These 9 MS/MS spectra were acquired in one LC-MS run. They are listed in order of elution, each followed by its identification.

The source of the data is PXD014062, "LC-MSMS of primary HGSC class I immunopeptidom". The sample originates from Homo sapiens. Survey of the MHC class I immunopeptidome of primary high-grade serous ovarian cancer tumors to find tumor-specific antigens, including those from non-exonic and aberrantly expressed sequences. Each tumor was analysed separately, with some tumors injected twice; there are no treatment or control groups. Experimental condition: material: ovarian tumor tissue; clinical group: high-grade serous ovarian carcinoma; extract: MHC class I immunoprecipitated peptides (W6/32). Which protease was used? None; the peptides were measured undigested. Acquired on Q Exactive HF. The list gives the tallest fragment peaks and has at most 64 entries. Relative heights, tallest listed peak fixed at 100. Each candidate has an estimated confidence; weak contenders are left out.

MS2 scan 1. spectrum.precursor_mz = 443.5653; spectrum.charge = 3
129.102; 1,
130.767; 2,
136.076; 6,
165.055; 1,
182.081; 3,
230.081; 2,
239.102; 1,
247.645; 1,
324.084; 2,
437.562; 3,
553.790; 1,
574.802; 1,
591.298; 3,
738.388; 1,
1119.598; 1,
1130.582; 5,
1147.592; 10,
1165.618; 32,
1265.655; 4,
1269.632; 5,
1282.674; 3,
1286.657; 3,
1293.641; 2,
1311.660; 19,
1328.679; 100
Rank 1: RRYDRKQSGY (prob. 90%)
Error: -0.3 ppm; Backbone bonds with an ion: 3 of 9
Ion assignments: 136.08 Imm-Y; 182.08 y1; 239.10 y2; 437.56 parent-H2O³⁺; 591.30 b4; 738.39 y6; 1130.58 b9-NH3; 1328.68 parent

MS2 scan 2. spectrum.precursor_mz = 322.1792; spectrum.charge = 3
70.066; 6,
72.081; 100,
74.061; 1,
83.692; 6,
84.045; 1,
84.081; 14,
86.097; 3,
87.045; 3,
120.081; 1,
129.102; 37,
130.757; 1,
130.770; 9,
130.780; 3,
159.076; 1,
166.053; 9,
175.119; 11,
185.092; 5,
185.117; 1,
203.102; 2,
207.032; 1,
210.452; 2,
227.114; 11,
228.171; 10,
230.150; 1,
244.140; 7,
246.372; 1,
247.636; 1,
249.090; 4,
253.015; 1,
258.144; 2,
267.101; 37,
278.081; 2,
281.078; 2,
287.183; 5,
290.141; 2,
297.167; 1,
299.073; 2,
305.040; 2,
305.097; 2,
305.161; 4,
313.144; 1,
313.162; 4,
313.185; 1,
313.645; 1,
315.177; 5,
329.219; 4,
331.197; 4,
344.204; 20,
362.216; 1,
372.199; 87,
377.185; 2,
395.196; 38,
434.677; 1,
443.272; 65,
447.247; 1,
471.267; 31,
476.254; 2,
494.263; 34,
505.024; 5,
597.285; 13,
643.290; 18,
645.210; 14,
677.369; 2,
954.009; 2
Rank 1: SRAGVVKTM(+15.99) (prob. 99%)
Error: -1.4 ppm; Backbone bonds with an ion: 7 of 8; Taxon: Homo sapiens
Ion assignments: 72.08 Imm-V; 74.06 Imm-T; 84.08 Imm-K-NH3; 166.05 y1; 203.10 y2-CH4SO; 227.11 b2-NH3; 228.17 internal VK; 230.15 internal KT; 244.14 b2; 247.64 y4²⁺; 249.09 y2-H2O; 267.10 y2; 287.18 a3; 297.17 y5²⁺; 315.18 b3; 329.22 internal VKT; 331.20 y3-CH4SO; 344.20 a4; 372.20 b4; 377.19 y3-H2O; 395.20 y3; 443.27 a5; 471.27 b5; 476.25 y4-H2O; 494.26 y4

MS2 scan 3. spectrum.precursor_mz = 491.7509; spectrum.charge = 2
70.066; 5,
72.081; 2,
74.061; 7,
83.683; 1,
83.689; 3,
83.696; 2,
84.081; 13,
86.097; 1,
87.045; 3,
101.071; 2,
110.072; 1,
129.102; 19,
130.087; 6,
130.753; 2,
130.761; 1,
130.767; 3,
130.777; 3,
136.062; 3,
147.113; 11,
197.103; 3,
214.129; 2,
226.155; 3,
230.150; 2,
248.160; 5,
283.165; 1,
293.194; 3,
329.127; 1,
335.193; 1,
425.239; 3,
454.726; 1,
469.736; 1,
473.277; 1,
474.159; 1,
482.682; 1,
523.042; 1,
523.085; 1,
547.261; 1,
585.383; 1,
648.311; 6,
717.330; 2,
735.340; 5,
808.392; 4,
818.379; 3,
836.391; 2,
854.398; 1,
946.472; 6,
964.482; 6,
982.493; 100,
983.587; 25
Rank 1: GRFEGTSTK (prob. 99%)
Error: -0.7 ppm; Backbone bonds with an ion: 5 of 8; Taxon: Homo sapiens
Ion assignments: 74.06 Imm-T; 84.08 Imm-K-NH3; 129.10 y1-H2O; 130.09 y1-NH3; 147.11 y1; 197.10 b2-NH3; 214.13 b2; 230.15 y2-H2O; 248.16 y2; 335.19 y3; 454.73 y8-NH3²⁺; 547.26 b5; 648.31 b6; 717.33 b7-H2O; 735.34 b7; 808.39 a8; 818.38 b8-H2O; 836.39 b8; 982.49 parent

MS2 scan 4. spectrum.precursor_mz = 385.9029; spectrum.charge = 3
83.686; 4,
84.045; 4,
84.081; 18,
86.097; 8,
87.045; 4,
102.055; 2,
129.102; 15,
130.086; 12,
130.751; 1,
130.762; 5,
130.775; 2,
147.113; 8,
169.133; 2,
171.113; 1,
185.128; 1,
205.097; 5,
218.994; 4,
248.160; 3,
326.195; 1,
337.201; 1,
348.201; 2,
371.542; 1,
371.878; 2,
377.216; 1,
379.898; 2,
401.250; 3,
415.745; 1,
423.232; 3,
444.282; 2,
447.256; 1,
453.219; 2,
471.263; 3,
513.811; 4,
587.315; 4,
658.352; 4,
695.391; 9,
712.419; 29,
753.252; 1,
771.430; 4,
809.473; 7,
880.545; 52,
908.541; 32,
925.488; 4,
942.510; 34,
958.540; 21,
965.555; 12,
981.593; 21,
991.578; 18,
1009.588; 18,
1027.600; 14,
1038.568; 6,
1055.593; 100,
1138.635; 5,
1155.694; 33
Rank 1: SRLRAQPVTK (prob. 90%)
Error: -1.3 ppm; Backbone bonds with an ion: 4 of 9; Taxon: Homo sapiens
Ion assignments: 84.05 Imm-Q-NH3; 84.08 Imm-K-NH3; 86.10 Imm-L/I; 129.10 y1-H2O; 130.09 y1-NH3; 147.11 y1; 248.16 y2; 348.20 b6-NH3²⁺; 379.90 parent-H2O³⁺; 444.28 y4; 695.39 b6-NH3; 712.42 b6; 809.47 b7; 880.55 a8; 908.54 b8; 981.59 a9; 991.58 b9-H2O; 1009.59 b9; 1155.69 parent

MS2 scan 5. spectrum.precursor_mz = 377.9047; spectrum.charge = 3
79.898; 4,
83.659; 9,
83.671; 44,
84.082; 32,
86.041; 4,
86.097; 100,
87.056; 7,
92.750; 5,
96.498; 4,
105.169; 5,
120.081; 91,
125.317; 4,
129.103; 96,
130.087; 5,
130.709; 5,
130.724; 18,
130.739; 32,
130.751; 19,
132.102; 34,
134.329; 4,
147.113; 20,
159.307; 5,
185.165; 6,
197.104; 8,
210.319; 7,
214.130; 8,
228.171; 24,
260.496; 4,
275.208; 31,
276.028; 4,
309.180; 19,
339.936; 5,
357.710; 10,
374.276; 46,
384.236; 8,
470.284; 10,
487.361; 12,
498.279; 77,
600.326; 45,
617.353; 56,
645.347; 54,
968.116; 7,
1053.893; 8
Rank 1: GRIGNFIVKK (prob. 99%)
Error: -0.1 ppm; Backbone bonds with an ion: 7 of 9; Taxon: Homo sapiens
Ion assignments: 84.08 Imm-K-NH3; 86.10 Imm-L/I; 87.06 Imm-N; 120.08 Imm-F; 129.10 y1-H2O; 130.09 y1-NH3; 147.11 y1; 197.10 b2-NH3; 214.13 b2; 228.17 internal VK; 275.21 y2; 374.28 y3; 384.24 b4; 470.28 a5; 487.36 y4; 498.28 b5; 617.35 a6; 645.35 b6

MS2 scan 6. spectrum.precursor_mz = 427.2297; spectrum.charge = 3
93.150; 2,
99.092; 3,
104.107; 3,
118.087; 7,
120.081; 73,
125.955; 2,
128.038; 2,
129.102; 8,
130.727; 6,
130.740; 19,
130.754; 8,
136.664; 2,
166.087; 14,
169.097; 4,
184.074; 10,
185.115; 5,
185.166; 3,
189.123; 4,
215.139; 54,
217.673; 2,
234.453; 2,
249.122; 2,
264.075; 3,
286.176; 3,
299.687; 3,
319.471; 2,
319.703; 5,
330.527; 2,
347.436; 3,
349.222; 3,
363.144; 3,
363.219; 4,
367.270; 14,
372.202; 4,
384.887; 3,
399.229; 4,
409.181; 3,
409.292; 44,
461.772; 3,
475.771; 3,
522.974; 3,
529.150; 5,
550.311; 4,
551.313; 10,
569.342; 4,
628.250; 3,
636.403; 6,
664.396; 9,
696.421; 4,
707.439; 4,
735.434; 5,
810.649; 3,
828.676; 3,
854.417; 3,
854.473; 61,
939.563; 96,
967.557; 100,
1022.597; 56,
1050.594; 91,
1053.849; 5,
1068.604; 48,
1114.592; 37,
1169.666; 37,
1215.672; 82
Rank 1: KRFRHELM(+15.99)F (prob. 95%)
Error: +1.3 ppm; Backbone bonds with an ion: 4 of 8; Taxon: Homo sapiens
Ion assignments: 120.08 Imm-F; 166.09 y1; 249.12 y2-CH4SO; 286.18 b4-NH3²⁺; 363.22 b5²⁺; 475.77 b7-NH3²⁺; 854.47 b6; 939.56 a7; 967.56 b7; 1050.59 b8-CH4SO; 1114.59 b8

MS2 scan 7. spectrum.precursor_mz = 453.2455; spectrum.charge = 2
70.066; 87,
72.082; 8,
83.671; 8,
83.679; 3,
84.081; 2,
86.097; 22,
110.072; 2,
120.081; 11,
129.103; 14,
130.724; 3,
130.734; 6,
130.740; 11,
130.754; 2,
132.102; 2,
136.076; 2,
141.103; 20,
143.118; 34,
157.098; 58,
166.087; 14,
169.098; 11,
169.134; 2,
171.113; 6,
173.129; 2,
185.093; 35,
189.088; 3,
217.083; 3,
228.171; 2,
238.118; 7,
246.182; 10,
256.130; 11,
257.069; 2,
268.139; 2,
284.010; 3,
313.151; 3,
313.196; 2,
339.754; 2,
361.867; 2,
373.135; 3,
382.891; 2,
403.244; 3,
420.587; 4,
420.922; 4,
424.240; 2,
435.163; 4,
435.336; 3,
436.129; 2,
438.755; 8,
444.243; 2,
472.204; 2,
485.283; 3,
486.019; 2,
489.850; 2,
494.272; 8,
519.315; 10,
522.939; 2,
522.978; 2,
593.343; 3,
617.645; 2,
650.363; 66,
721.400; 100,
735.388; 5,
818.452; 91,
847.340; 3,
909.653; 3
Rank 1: SPAGVRTAF (prob. 99%)
Error: -0.2 ppm; Backbone bonds with an ion: 6 of 8; Taxon: Homo sapiens
Ion assignments: 70.07 Imm-P; 72.08 Imm-V; 120.08 Imm-F; 141.10 internal PA-CO; 157.10 a2; 166.09 y1; 169.10 internal PA; 185.09 b2; 238.12 b3-H2O; 256.13 b3; 313.15 b4; 444.24 parent-H2O²⁺; 494.27 y4; 593.34 y5; 650.36 y6; 721.40 y7; 818.45 y8

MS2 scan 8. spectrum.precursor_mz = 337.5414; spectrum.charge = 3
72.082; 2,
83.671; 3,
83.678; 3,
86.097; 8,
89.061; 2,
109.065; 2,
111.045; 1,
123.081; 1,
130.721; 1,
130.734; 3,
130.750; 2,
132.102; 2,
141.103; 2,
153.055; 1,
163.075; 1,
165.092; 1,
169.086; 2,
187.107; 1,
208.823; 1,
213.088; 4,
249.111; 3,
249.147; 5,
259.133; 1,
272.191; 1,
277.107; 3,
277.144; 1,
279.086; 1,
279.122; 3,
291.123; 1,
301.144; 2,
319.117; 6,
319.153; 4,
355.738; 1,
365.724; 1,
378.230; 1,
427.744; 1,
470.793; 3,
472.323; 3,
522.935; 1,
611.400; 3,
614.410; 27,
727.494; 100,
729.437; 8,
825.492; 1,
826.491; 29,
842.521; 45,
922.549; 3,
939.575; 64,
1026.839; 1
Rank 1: APDVRLRAL (prob. 99%)
Error: -0.9 ppm; Backbone bonds with an ion: 5 of 8; Taxon: Homo sapiens
Ion assignments: 72.08 Imm-V; 86.10 Imm-L/I; 132.10 y1; 141.10 a2; 213.09 internal PD; 355.74 y6-NH3²⁺; 472.32 y4; 611.40 y5-NH3; 727.49 y6; 825.49 y7-NH3; 842.52 y7; 922.55 y8-NH3; 939.58 y8

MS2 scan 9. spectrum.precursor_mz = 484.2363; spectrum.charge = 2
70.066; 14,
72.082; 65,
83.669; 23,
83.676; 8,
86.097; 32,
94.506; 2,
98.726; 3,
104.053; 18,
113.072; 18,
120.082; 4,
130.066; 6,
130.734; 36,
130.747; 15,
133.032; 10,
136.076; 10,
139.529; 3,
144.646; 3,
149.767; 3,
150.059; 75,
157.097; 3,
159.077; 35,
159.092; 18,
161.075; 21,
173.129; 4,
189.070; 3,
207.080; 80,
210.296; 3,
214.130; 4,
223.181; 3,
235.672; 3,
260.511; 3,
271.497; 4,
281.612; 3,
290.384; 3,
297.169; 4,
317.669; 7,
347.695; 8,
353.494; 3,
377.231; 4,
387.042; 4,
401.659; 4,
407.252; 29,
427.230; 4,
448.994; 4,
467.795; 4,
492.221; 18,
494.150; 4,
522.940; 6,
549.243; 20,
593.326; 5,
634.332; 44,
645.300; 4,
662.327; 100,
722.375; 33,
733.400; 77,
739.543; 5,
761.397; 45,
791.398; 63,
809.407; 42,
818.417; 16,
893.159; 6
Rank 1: GRYDGLVGM (prob. 99%)
Error: -1.3 ppm; Backbone bonds with an ion: 6 of 8
Ion assignments: 72.08 Imm-V; 86.10 Imm-L/I; 104.05 Imm-M; 136.08 Imm-Y; 150.06 y1; 157.10 internal VG; 189.07 y2-H2O; 207.08 y2; 214.13 b2; 492.22 b4; 549.24 b5; 634.33 a6; 645.30 b6-NH3; 662.33 b6; 733.40 a7; 761.40 b7; 818.42 b8